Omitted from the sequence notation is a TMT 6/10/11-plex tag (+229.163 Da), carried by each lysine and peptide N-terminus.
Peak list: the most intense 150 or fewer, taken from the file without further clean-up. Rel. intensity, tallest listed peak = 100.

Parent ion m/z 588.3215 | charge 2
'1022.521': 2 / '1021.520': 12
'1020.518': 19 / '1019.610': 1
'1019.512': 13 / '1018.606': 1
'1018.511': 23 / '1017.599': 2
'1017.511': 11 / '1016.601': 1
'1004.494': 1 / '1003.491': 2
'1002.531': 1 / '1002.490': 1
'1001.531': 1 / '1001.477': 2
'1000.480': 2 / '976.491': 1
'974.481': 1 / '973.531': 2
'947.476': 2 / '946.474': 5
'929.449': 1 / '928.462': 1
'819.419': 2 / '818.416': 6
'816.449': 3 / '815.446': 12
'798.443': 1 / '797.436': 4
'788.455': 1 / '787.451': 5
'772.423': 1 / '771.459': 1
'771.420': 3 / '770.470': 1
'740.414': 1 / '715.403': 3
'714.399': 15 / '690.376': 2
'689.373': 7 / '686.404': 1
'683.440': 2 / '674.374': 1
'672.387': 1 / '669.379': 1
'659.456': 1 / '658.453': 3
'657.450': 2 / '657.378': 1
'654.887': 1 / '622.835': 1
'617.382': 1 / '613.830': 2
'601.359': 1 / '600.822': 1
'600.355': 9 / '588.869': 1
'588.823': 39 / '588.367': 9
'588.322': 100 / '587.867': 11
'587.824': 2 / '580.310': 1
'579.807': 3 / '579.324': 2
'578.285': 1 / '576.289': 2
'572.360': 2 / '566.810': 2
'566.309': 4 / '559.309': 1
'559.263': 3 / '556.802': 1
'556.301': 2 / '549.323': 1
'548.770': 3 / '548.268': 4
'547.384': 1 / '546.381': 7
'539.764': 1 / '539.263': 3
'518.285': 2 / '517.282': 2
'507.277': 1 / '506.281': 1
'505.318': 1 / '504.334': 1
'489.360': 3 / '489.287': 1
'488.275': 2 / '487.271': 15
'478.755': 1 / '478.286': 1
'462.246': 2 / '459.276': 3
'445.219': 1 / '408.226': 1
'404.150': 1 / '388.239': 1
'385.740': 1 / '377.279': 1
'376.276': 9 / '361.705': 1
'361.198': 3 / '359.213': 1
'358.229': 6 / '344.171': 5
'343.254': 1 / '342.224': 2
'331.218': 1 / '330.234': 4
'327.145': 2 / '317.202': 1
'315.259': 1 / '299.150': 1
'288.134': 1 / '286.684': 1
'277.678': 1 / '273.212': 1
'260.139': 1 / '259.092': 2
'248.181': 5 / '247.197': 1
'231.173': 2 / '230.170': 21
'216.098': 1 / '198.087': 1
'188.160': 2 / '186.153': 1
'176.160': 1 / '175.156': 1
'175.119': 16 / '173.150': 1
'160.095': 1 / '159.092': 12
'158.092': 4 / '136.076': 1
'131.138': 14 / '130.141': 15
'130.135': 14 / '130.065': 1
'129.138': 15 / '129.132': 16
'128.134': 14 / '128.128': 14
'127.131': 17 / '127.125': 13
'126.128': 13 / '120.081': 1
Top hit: QEINTWR (confidence 99%)
PTMs: only the fixed ones; Elemental formula: C49[13C]4H83N14[15N]O15; Precursor error: -1.1 ppm; Intensity explained: 66%; From protein: Nuclear pore complex protein Nup107 (Nup107, Q9V466); Residues: 126-132; Organism: Drosophila melanogaster; Observed mass: 1174.628 Da
Marked peaks: tag reporter 126.128 | tag reporter 127.125 | tag reporter 127.131 | tag reporter 128.128 | tag reporter 128.134 | tag reporter 129.132 | tag reporter 129.138 | tag reporter 130.135 | tag reporter 130.141 | tag reporter 131.138 | y1-NH3 158.092 | imm. W 159.092 | imm. W iso1 160.095 | y1 175.119 | int. NT-H2O 198.087 | int. NT 216.098 | tag ion 230.170 | tag ion iso1 231.173 | int. TW-CO 260.139 | int. TW 288.134 | a1 330.234 | y2-NH3 344.171 | b1 358.229 | y2 361.198 | y3-NH3 445.219 | a2 459.276 | y3 462.246 | b2 487.271 | b2 iso1 488.275 | y4-NH3 559.263 | a3 572.360 | y4 576.289 | precursor-NH3^2 579.807 | precursor-NH3^2 iso1 580.310 | precursor^2 588.322 | precursor^2 iso1 588.823 | b3 600.355 | b3 iso1 601.359 | a4 686.404 | y5 689.373 | y5 iso1 690.376 | b4 714.399 | b4 iso1 715.403 | a5 787.451 | a5 iso1 788.455 | b5-H2O 797.436 | b5-H2O iso1 798.443 | b5 815.446 | b5 iso1 816.449 | y6 818.416 | y6 iso1 819.419 | a6 973.531 | b6 1001.531 | b6 iso1 1002.531

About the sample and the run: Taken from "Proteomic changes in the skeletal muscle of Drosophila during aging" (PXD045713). Species: Drosophila melanogaster. Sample conditions: run type: fraction series; strain: w1118; material: thorax (skeletal muscle), male; mixed conditions: age 1 week and 8 weeks; fraction: 12. For digestion, trypsin was used. Setup: Orbitrap Fusion, HCD.